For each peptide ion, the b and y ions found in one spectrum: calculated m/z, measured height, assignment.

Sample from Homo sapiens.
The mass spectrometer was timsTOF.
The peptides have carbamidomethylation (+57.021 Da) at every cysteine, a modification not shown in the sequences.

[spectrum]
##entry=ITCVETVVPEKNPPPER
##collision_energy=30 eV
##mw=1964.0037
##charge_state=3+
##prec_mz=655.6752
'215.139': 100 = b2
'375.170': 46 = b3
'474.238': 36 = b4
'498.267': 35 = y4
'532.280': 36 = y9^2
'581.814': 59 = y10^2
'595.320': 69 = y5
'631.349': 75 = y11^2
'681.872': 81 = y12^2
'709.363': 50 = y6
'746.394': 74 = y13^2
'795.928': 71 = y14^2
'837.458': 78 = y7
'875.943': 22 = y15^2
'926.467': 47 = y16^2
'1063.553': 47 = y9
'1162.621': 28 = y10

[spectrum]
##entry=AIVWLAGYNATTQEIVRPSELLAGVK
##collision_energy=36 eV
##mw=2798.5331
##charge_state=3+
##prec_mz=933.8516
'284.197': 36 = b3
'470.276': 38 = b4
'487.324': 23 = y5
'535.322': 31 = y10^2
'583.360': 83 = b5
'584.856': 11 = y11^2
'654.397': 73 = b6
'705.919': 55 = y13^2
'711.419': 41 = b7
'820.473': 20 = y15^2
'870.996': 16 = y16^2
'874.482': 37 = b8
'906.515': 33 = y17^2
'913.535': 25 = y9
'944.010': 17 = b17^2
'963.536': 26 = y18^2
'988.525': 28 = b9
'1045.068': 43 = y19^2
'1059.562': 14 = b10
'1069.636': 36 = y10
'1073.579': 60 = y20^2
'1100.573': 16 = b20^2
'1109.097': 100 = y21^2
'1157.115': 16 = b21^2
'1160.610': 22 = b11
'1165.639': 55 = y22^2
'1168.705': 26 = y11
'1213.658': 17 = b22^2
'1258.679': 37 = y23^2
'1308.213': 18 = y24^2
'1327.221': 34 = b25^2
'1410.832': 24 = y13
'1631.843': 22 = b15

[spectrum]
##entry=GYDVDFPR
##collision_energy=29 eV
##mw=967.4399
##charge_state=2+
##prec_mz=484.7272
'221.092': 26 = b2
'336.119': 26 = b3
'419.240': 84 = y3
'534.267': 49 = y4
'633.336': 24 = y5
'697.283': 15 = b6
'748.362': 100 = y6
'794.336': 10 = b7

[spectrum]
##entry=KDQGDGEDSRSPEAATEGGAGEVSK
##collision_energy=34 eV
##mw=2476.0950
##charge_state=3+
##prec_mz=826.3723
'519.277': 41 = y5
'544.236': 100 = b5
'816.895': 49 = y17^2
'833.400': 21 = y9
'845.327': 33 = b8
'938.930': 48 = y19^2
'979.920': 45 = b20^2
'1005.485': 22 = y11
'1117.494': 45 = y23^2
'1166.002': 43 = b24^2

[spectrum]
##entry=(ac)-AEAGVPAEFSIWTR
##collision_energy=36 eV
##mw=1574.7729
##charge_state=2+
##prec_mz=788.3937
'243.098': 29 = b2
'276.167': 21 = y2
'314.135': 32 = b3
'371.156': 100 = b4
'462.246': 11 = y3
'470.225': 34 = b5
'662.362': 50 = y5
'809.430': 10 = y6
'914.425': 11 = b9
'1001.457': 9 = b10
'1009.510': 10 = y8
'1106.563': 49 = y9
'1205.631': 22 = y10
'1262.653': 19 = y11
'1333.690': 12 = y12

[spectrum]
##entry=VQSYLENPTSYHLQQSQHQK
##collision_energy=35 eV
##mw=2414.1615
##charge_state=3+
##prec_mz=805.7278
'228.134': 48 = b2
'275.171': 17 = y2
'315.166': 28 = b3
'442.223': 51 = y7^2
'478.230': 38 = b4
'567.294': 37 = y9^2
'591.314': 22 = b5
'627.321': 24 = y5
'742.866': 47 = y12^2
'755.379': 31 = y6
'791.392': 100 = y13^2
'834.399': 20 = b7
'848.414': 82 = y14^2
'883.438': 16 = y7
'912.935': 15 = y15^2
'969.477': 9 = y16^2
'1051.009': 39 = y17^2
'1094.525': 46 = y18^2
'1158.554': 24 = y19^2

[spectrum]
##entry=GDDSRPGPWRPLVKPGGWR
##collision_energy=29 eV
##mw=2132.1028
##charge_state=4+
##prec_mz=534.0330
'286.651': 100 = y5^2
'375.115': 25 = b4
'400.232': 57 = y7^2
'418.220': 17 = y3
'475.241': 48 = y4
'531.216': 33 = b5
'562.765': 24 = b10^2
'572.294': 42 = y5
'611.292': 24 = b11^2
'628.269': 35 = b6
'667.834': 35 = b12^2
'685.290': 22 = b7
'700.389': 33 = y6
'717.368': 35 = b13^2
'724.917': 39 = y12^2
'781.415': 23 = b14^2
'801.954': 27 = y14^2
'923.521': 19 = y16^2

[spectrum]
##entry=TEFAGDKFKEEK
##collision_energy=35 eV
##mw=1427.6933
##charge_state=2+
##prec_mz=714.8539
'231.098': 71 = b2
'378.166': 34 = b3
'405.198': 83 = y3
'449.203': 78 = b4
'506.225': 82 = b5
'533.293': 35 = y4
'621.251': 100 = b6
'680.361': 43 = y5
'749.346': 64 = b7
'808.456': 24 = y6
'896.415': 23 = b8
'923.483': 41 = y7
'980.505': 44 = y8
'1024.510': 94 = b9
'1051.542': 64 = y9
'1153.552': 50 = b10
'1198.610': 44 = y10
'1282.595': 23 = b11

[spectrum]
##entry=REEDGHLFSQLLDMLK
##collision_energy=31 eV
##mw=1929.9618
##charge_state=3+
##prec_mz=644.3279
'260.197': 47 = y2
'362.654': 73 = b6^2
'391.237': 22 = y3
'415.194': 24 = b3
'419.196': 80 = b7^2
'492.730': 100 = b8^2
'506.264': 90 = y4
'530.221': 19 = b4
'536.246': 58 = b9^2
'587.242': 32 = b5
'600.276': 39 = b10^2
'619.348': 61 = y5
'656.818': 51 = b11^2
'701.382': 55 = y12^2
'713.360': 60 = b12^2
'724.301': 66 = b6
'732.432': 16 = y6
'770.873': 29 = b13^2
'837.385': 20 = b7
'860.491': 32 = y7
'892.935': 41 = b15^2
'947.523': 35 = y8
'984.453': 28 = b8
'1094.591': 28 = y9
'1199.544': 26 = b10
'1207.676': 35 = y10

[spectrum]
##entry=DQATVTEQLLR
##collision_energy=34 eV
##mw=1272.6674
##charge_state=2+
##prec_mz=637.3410
'244.093': 100 = b2
'288.203': 48 = y2
'315.130': 36 = b3
'401.287': 44 = y3
'416.178': 27 = b4
'529.346': 37 = y4
'658.388': 35 = y5
'759.436': 94 = y6
'858.504': 21 = y7
'959.552': 39 = y8
'1030.589': 61 = y9

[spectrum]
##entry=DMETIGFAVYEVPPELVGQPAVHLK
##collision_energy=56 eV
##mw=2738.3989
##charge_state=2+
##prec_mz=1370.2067
'647.271': 51 = b6
'664.414': 46 = y6
'794.339': 33 = b7
'849.494': 56 = y8
'865.376': 65 = b8
'964.444': 77 = b9
'1127.508': 92 = b10
'1256.550': 100 = b11
'1287.742': 73 = y12
'1355.619': 52 = b12
'1384.795': 85 = y13
'1483.863': 51 = y14